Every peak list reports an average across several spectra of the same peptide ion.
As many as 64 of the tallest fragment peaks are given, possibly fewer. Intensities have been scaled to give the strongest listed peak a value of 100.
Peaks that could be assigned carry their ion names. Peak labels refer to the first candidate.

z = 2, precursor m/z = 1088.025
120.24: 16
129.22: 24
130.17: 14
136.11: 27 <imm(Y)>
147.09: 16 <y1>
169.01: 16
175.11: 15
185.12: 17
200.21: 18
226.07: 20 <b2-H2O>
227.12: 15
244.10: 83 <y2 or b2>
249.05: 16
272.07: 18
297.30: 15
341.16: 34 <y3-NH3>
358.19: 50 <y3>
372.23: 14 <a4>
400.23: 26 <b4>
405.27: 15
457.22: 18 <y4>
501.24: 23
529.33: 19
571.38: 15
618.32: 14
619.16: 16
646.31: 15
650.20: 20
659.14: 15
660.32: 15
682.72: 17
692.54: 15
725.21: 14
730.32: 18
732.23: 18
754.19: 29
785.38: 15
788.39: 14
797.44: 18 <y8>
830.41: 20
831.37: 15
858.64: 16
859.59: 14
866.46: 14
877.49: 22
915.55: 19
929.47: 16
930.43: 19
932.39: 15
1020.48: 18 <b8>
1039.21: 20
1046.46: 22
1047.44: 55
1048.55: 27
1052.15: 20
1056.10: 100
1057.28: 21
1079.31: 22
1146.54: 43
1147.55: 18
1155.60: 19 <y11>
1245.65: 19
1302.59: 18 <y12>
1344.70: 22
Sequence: KDGVYM[Oxidation]YFEDNAGVIVNPK [0.99]
Mods: oxidation on M6
Monoisotopic mass: 2174.0354 Da
Cleavages seen: 7 of 18

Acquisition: The sample originates from Zea mays. Fragmentation | HCD. Fragment m/z values are accurate only to about 0.5.